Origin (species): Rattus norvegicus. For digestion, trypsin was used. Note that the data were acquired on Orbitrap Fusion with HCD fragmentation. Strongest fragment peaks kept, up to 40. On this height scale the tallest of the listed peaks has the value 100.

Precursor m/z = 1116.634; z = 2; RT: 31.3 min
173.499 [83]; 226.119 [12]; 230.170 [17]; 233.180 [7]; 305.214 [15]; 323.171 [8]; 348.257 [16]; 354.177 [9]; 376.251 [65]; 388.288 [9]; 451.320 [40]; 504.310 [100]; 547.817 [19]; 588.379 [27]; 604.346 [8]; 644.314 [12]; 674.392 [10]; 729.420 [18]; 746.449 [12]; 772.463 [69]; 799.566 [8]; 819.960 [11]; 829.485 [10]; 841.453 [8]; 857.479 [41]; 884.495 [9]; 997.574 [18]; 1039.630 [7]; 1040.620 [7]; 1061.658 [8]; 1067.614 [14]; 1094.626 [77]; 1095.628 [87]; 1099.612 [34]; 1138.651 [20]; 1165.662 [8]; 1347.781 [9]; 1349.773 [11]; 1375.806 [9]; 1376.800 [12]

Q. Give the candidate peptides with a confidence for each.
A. [+304.2071]-AQPQQPLAPPQPSHK[+304.2071]
P(correct): 0.90

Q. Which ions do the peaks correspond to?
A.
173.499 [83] unknown; 226.119 [12] internal QP; 230.170 [17] unknown; 233.180 [7] unknown; 305.214 [15] whole tag; 323.171 [8] internal PPQ; 348.257 [16] a1+; 354.177 [9] internal QPQ; 376.251 [65] b1+; 388.288 [9] unknown; 451.320 [40] y1+; 504.310 [100] b2+; 547.817 [19] y7++; 588.379 [27] y2+; 604.346 [8] internal PLAPPQ; 644.314 [12] internal PPQPSH; 674.392 [10] unknown; 729.420 [18] b4+; 746.449 [12] unknown; 772.463 [69] y4+; 799.566 [8] unknown; 819.960 [11] unknown; 829.485 [10] a5+; 841.453 [8] unknown; 857.479 [41] b5+; 884.495 [9] unknown; 997.574 [18] y6+; 1039.630 [7] unknown; 1040.620 [7] unknown; 1061.658 [8] unknown; 1067.614 [14] b7+; 1094.626 [77] y7+; 1095.628 [87] y7+ isotope; 1099.612 [34] unknown; 1138.651 [20] b8+; 1165.662 [8] y8+; 1347.781 [9] unknown; 1349.773 [11] unknown; 1375.806 [9] y10+; 1376.800 [12] y10+ isotope